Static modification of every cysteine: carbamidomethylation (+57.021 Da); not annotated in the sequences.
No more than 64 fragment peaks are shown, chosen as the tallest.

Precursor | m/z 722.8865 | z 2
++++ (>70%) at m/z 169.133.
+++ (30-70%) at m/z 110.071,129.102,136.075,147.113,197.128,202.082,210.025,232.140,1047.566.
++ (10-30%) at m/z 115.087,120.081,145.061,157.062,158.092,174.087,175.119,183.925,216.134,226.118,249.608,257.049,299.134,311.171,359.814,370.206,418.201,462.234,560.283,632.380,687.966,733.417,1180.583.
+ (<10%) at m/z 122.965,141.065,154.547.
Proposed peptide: SNPVNSITTAELAK, very likely
Mods: none; Chemical formula: C61H105N17O23; Share of listed intensity explained: 28%; Cleavages seen: 5 of 13; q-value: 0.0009; Protein: Protein SphX (sphX, P39665); Position in protein: 125-138; Organism: Synechococcus elongatus; Precursor neutral mass: 1443.758 Da; Stretches of unproven order: S1-N2, N5-I7, T8-A13
Annotated peaks:
- 147.113: y1
- 733.417: y7
- 1047.566: y10
- 202.082: b2
- 299.134: b3
- 129.102: y1-H2O
- 174.087: a2
- 311.171: internal NPV

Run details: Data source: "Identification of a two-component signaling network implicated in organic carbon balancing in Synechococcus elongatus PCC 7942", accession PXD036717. The origin of the sample is Synechococcus elongatus PCC 7942 = FACHB-805. The study looks for two-component signaling proteins in Synechococcus elongatus PCC 7942 that may sense sugar or energy status, using a strain engineered to export sucrose (CscB-SPS). Proximity labeling with APEX2 fused to RpaA, CikB, ManS or NblS mapped the protein interactors of each factor against the parent strain without the fusion. The runs here are combined search outputs for each bait-versus-control comparison. Sample conditions: strain: PCC 7942; material: cells; genotype: sucrose export strain (CscB-SPS); extract: streptavidin-enriched biotinylated proteins; comparison: NblS-APEX2 bait versus parent strain without fusion. Proteolysis was carried out with trypsin. The instrument in this experiment was Q Exactive. Peaks come from MaxQuant's processed lists, in which most multiply charged fragments are given as 1+.